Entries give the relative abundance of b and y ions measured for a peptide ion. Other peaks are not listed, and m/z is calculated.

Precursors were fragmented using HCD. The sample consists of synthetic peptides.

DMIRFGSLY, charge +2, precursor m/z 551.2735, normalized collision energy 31
182.081	100	y1
247.075	19	b2
295.165	15	y2
360.159	1	b3
404.195	2	b7^2
516.260	14	b4
586.287	2	y5
663.328	4	b5
720.350	10	b6
742.388	24	y6
807.382	68	b7
855.472	40	y7
920.466	83	b8

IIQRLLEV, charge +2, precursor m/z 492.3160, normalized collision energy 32
118.086	15	y1
227.175	13	b2
247.129	3	y2
256.171	4	b4^2
312.713	3	b5^2
511.335	19	b4
624.419	22	b5
629.398	10	y5
737.503	28	b6
757.457	100	y6
866.546	24	b7
870.541	36	y7

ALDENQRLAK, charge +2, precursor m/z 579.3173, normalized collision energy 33
147.113	19	y1
185.128	26	b2
218.150	11	y2
300.155	17	b3
331.234	4	y3
365.222	2	y6^2
414.204	3	b7^2
429.198	2	b4
429.743	15	y7^2
470.746	2	b8^2
487.257	28	y8^2
487.335	8	y4
543.241	1	b5
543.799	23	y9^2
615.394	11	y5
729.437	31	y6
827.401	22	b7
858.479	34	y7
940.485	10	b8
973.506	100	y8
1011.522	14	b9
1086.590	4	y9

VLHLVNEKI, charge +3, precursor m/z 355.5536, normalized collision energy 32
132.102	28	y1
213.160	8	b2
260.197	41	y2
350.219	100	b3
389.239	9	y3
426.751	17	y7^2
463.303	21	b4
503.282	15	y4
562.371	2	b5
602.351	22	y5
715.435	15	y6
852.494	3	y7

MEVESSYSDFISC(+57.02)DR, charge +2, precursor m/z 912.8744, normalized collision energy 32
175.119	17	y1
261.090	100	b2
290.146	3	y2
360.159	28	b3
450.177	8	y3
489.201	8	b4
537.209	43	y4
576.233	2	b5
650.293	16	y5
663.265	2	b6
797.361	31	y6
999.420	47	y8
1162.483	31	y9
1249.515	35	y10
1336.547	51	y11
1465.590	34	y12
1564.658	12	y13

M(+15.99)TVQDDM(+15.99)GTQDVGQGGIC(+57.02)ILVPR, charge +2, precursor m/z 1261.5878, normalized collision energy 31
175.119	13	y1
249.090	15	b2
272.172	100	y2
348.159	9	b3
371.240	26	y3
476.217	5	b4
484.324	15	y4
591.244	2	b5
597.408	7	y5
757.439	17	y6
870.523	2	y7
927.544	6	y8
984.566	19	y9
1112.625	7	y10
1169.646	38	y11
1268.714	9	y12
1383.741	10	y13
1511.800	5	y14
1669.869	5	y16

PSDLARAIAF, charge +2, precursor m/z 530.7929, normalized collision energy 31
166.086	34	y1
185.092	26	b2
237.123	16	y2
300.119	23	b3
356.193	37	b7^2
412.735	20	b8^2
448.253	11	b9^2
648.383	19	y6
711.378	26	b7
761.467	26	y7
824.462	26	b8
876.494	50	y8
895.500	28	b9
963.526	100	y9

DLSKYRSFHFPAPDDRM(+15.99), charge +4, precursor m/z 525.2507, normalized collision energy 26
166.053	8	y1
229.118	6	b2
322.154	3	y2
325.134	67	y5^2
378.861	3	b9^3
409.179	33	y7^2
427.884	20	b10^3
437.181	11	y3
460.235	17	b11^3
482.713	8	y8^2
483.914	100	b12^3
516.265	6	b13^3
552.208	9	y4
554.607	3	b14^3
567.788	56	b9^2
623.962	20	y15^3
641.322	100	b10^2
649.261	92	y5
689.849	3	b11^2
720.298	6	y6
725.367	36	b12^2
817.351	14	y7

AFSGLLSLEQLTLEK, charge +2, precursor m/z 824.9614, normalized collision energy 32
147.113	8	y1
219.113	22	b2
276.155	8	y2
306.145	7	b3
363.166	10	b4
389.239	14	y3
476.250	21	b5
490.287	27	y4
587.340	2	y10^2
589.334	7	b6
603.371	12	y5
676.366	3	b7
731.430	15	y6
860.472	35	y7
973.556	31	y8
1060.589	100	y9
1173.672	67	y10
1286.757	8	y11
1343.778	15	y12
1430.810	19	y13

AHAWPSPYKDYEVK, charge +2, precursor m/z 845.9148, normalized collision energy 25
147.113	8	y1
209.103	52	b2
246.181	23	y2
280.140	88	b3
466.220	57	b4
538.287	12	y4
563.273	5	b5
613.309	8	y10^2
653.314	5	y5
706.348	6	y11^2
723.328	4	b12^2
741.867	19	y12^2
772.862	12	b13^2
781.409	5	y6
810.396	5	y13^2
1038.516	3	b9
1041.525	7	y8
1128.557	7	y9
1153.542	9	b10
1225.610	100	y10
1411.689	18	y11
1445.648	13	b12
1482.726	12	y12
1544.717	7	b13